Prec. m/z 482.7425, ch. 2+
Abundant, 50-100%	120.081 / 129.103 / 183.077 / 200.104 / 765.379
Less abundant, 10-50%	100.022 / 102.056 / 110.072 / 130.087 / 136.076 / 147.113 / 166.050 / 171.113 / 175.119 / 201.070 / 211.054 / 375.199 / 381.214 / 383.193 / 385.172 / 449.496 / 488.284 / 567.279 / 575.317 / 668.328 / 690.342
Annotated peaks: 147.113 [y1], 381.214 [y3], 567.279 [y5], 668.328 [y6], 765.379 [y7], 383.193 [y7^2], 200.104 [b2], 129.103 [y1-H2O], 130.087 [y1-NH3], 183.077 [b2-NH3], 385.172 [internal PTGE], 102.056 [imm E], 120.081 [imm F]
Best candidate: AQPTGESFK [0.99]
PTMs: none
Formula: C42H65N11O15
Mass error: +4.4 ppm
Bonds covered: 5 of 8
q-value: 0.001
Protein: Alpha-2-HS-glycoprotein (AHSG, A0A5F5Q0V8)
Species: Equus caballus
Neutral mass: 963.470 Da
Specificity: one end was not made by the enzyme

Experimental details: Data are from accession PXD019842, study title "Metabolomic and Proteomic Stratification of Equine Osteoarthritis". This one is from Equus caballus. Recorded for this sample: material: synovial fluid; extract: ProteoMiner depleted. Peptides were produced with trypsin as the protease. What were the spectra measured on? Q Exactive.